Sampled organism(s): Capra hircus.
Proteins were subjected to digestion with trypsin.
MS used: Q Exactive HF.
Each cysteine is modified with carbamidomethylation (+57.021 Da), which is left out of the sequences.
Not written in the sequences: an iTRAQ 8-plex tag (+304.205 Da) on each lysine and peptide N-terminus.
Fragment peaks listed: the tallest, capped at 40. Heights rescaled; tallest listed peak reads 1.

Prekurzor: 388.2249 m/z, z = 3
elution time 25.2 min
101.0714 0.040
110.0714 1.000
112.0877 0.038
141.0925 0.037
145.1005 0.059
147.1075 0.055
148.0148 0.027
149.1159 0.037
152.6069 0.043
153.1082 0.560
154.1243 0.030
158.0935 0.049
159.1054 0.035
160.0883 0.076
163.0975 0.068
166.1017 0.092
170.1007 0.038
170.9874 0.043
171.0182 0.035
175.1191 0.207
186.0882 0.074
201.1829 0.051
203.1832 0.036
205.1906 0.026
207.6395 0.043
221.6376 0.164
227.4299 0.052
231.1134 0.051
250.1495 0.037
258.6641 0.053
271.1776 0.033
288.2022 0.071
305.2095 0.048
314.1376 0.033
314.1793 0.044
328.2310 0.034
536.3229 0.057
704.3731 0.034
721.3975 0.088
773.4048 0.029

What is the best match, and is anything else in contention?
HGQFTLR (0.95)

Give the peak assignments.
175.1191 y1
288.2022 y2
536.3229 y4
721.3975 y6
221.6376 b1(2+)
250.1495 b2(2+)
314.1793 b3(2+)
158.0935 y1-NH3
271.1776 y2-NH3
704.3731 y6-NH3
186.0882 int GQ
101.0714 imm Q
110.0714 imm H
112.0877 imm R-NH3
305.2095 tag ion

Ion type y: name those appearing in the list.
y1, y2, y4 and y6.

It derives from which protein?
Signal recognition particle 54 kDa protein (A0A8C2R732), residues 324 to 330 (shared; other genes: 2).

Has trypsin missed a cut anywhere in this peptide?
No.

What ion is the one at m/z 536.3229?
The ion y4 accounts for m/z 536.3229: the last 4 residues (FTLR), charge 1+.